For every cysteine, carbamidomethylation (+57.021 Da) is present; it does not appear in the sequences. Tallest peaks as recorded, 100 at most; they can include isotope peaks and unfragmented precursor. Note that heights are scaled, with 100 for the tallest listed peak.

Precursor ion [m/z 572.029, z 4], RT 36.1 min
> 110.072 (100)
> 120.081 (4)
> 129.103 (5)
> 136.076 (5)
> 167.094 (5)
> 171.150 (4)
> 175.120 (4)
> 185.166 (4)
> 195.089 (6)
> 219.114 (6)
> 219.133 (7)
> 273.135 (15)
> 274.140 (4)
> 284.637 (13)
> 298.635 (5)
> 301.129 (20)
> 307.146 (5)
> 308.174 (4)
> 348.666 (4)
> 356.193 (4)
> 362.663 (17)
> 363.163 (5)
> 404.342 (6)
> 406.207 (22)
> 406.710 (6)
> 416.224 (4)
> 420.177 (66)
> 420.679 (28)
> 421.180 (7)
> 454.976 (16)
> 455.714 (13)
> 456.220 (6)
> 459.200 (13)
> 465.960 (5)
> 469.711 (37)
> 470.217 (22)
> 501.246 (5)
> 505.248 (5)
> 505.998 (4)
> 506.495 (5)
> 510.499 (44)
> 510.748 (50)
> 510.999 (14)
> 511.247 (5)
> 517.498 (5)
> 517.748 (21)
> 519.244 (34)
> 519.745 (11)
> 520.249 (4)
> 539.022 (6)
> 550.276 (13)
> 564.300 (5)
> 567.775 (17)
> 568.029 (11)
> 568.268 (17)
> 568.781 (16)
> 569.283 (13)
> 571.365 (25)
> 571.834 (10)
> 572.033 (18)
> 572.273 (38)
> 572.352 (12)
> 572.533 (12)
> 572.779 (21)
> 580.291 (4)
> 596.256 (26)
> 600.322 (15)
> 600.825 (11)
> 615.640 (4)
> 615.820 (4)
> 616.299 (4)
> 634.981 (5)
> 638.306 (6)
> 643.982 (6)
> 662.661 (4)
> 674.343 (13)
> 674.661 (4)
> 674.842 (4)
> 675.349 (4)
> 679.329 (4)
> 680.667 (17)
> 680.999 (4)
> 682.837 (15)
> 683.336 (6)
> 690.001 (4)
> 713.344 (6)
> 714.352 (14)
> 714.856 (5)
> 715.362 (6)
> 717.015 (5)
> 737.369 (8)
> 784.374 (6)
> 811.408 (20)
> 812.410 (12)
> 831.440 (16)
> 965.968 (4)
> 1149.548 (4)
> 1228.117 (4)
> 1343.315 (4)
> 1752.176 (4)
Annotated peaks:
| m/z | ion |
|---|---|
| 219.133 | y2 +LS |
| 356.193 | y3 +H |
| 550.276 | y5 +HG |
| 713.344 | y6 +Y |
| 784.374 | y7 +A |
| 1149.548 | y10 +LDH |
| 674.343 | y12(2+) +VV |
| 301.129 | b2 +HY |
| 459.200 | b4 +TG |
| 596.256 | b5 +H |
| 298.635 | b5(2+) |
| 362.663 | b6(2+) +Q |
| 420.177 | b7(2+) +D |
| 469.711 | b8(2+) +V |
| 519.244 | b9(2+) +V |
| 682.837 | b12(2+) +VLD |
| 501.246 | b13(3+) +H |
| 643.982 | b17(3+) |
| 273.135 | a2 |
| 568.268 | a5 |
| 567.775 | parent-NH3(4+) |
| 167.094 | internal-GH-CO |
| 195.089 | internal-GH |
| 308.174 | internal-GHL |
| 110.072 | H immonium |
| 136.076 | Y immonium |
| 274.140 | a2+i |
| 363.163 | b6(2+)+i |
| 420.679 | b7(2+)+i |
| 421.180 | b7(2+)+2i |
| 470.217 | b8(2+)+i |
| 519.745 | b9(2+)+i |
| 520.249 | b9(2+)+2i |
| 568.029 | parent-NH3(4+)+i |
| 674.842 | y12(2+)+i |
| 675.349 | y12(2+)+2i |
| 683.336 | b12(2+)+i |
Candidates, best first:
1. HYTGHQDVVVLDHAYHGHLS	confident
Modifications: none
Intensity explained: 47%
Cleavages seen: 14 of 19
Order not fixed by the main ion series: H1-Y2, T3-G4, L11-D12, H16-G17, L19-S20

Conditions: Sample organism: Homo sapiens. The fragmentation method was HCD.